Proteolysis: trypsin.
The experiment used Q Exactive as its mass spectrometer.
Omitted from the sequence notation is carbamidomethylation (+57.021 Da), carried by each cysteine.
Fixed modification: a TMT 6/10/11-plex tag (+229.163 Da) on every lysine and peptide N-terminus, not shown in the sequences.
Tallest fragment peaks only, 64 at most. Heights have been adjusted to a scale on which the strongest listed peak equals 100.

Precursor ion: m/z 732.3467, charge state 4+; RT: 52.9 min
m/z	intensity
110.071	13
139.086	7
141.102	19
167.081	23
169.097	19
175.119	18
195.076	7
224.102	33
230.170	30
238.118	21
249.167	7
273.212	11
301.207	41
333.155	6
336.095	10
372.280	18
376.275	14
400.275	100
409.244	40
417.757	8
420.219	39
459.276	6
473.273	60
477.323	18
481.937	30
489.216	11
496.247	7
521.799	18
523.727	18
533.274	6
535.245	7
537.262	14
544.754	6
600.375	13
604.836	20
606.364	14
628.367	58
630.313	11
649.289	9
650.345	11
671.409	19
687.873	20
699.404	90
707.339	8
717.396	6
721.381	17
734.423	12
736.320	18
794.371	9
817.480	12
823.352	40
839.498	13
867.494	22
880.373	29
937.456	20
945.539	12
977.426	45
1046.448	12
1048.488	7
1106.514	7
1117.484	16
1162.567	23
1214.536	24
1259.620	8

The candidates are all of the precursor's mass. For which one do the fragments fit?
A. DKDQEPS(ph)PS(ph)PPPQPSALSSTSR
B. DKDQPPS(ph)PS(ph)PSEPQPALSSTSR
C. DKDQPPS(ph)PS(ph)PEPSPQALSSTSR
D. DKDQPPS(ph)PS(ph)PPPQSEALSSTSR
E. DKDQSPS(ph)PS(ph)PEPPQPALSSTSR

D, which is DKDQPPS(ph)PS(ph)PPPQSEALSSTSR.

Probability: 99%
Labelled peaks:
ion	m/z
y_1	175.119
whole tag	230.170
b_3^2	409.244
b_4^2	473.273
b_5^2	521.799
y_5	537.262
b_7-H3PO4^2	604.836
y_12^2	630.313
y_6	650.345
y_7	721.381
b_3	817.480
y_9	937.456
b_4	945.539
y_19-H2O^2	1046.448
y_10-NH3	1048.488
y_11	1162.567
y_12	1259.620